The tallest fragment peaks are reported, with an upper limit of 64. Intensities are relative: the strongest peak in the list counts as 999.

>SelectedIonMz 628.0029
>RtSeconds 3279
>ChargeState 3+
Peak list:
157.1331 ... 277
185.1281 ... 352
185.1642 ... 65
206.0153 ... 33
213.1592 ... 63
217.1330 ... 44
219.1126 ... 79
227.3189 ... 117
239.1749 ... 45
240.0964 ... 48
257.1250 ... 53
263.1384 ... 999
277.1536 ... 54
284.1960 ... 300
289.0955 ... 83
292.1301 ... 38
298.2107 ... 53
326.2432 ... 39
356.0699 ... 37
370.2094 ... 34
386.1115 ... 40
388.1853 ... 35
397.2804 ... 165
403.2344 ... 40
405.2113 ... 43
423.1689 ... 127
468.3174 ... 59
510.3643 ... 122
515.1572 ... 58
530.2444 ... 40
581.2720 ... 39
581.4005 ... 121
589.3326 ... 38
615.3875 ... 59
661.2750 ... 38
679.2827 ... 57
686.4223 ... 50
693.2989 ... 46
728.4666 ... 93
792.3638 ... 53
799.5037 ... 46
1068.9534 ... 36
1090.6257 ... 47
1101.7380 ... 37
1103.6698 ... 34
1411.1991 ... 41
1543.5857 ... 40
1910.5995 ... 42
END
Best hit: LAVIYTSEENFVIGQAK (probable)
Precursor error: -0.8 ppm | Explained intensity: 29% | Cleavages seen: 5 of 16 | Measured neutral mass: 1880.987 Da | Order not shown by the fragments: L1-A2, Y5-F11, V12-I13, G14-K17
Fragment annotation: 185.1281 b2, 284.1960 b3, 157.1331 a2, 397.2804 b4, 615.3875 y6, 257.1250 int GQA, 403.2344 y4, 370.2094 int IGQA

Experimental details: Enzyme: trypsin. MS/MS fragmentation: HCD.